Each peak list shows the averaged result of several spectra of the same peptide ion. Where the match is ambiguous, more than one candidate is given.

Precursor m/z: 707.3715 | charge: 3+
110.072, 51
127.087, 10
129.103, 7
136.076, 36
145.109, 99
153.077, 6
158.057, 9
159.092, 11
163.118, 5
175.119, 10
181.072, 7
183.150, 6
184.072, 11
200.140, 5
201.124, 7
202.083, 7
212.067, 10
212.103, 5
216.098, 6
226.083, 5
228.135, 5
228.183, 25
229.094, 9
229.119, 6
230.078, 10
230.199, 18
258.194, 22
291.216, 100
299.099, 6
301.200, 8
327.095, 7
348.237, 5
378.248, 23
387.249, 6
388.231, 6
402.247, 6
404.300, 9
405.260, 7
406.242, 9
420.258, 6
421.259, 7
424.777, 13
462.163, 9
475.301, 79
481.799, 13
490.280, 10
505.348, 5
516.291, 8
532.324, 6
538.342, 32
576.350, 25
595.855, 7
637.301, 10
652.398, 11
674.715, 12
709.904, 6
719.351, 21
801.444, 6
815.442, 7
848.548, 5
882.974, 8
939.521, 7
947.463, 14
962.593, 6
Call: [iTRAQ4plex]-IYS[Phospho]NDIDLNK[iTRAQ4plex]TPSK[iTRAQ4plex] (almost certain)
Modified residues: an iTRAQ 4-plex tag on the N-terminus, phosphorylation on S3, an iTRAQ 4-plex tag on K10 and an iTRAQ 4-plex tag on K14 | Molecular formula: C82[13C]9H151N21[15N]3O31P | Intensity explained: 66% | Bonds covered: 12 of 13 | Residues whose order the peaks leave open: S3-N4
Ions assigned: [(136.08, "immonium Y"), (145.11, "cleaved tag"), (200.14, "internal-LN-CO"), (201.12, "internal-DI-CO"), (202.08, "internal-ND-CO"), (228.14, "internal-LN"), (229.12, "internal-DI"), (230.08, "internal-ND"), (230.20, "a1"), (258.19, "b1"), (291.22, "y1"), (378.25, "y2"), (387.25, "internal-NK[iTRAQ4plex]"), (421.26, "b2"), (424.78, "y5^2"), (475.30, "y3"), (481.80, "y6^2"), (490.28, "b3-H3PO4"), (538.34, "y7^2"), (576.35, "y4"), (595.86, "y8^2"), (652.40, "y9^2"), (674.72, "precursor-H3PO4^3"), (709.90, "y10^2"), (719.35, "b5-H3PO4"), (801.44, "y12-H3PO4^2"), (848.55, "y5"), (882.97, "y13-H3PO4^2"), (947.46, "b7-H3PO4"), (962.59, "y6")]

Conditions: Species of origin: Plasmodium falciparum. Fragmentation type: HCD.